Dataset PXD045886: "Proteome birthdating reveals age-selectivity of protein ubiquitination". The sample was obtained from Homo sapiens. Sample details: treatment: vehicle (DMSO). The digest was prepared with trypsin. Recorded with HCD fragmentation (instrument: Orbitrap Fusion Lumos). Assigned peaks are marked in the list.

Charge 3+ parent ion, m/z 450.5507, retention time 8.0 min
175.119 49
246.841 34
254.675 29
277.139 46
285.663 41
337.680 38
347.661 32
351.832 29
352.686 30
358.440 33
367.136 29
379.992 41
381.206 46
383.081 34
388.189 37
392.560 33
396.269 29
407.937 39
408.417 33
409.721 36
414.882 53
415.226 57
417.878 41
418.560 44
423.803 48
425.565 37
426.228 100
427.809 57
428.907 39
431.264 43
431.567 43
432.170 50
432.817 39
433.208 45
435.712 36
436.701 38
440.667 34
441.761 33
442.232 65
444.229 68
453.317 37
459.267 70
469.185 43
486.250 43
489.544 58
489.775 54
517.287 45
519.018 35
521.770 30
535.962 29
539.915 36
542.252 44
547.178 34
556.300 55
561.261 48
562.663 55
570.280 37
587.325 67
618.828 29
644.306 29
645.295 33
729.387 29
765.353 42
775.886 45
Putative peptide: unassigned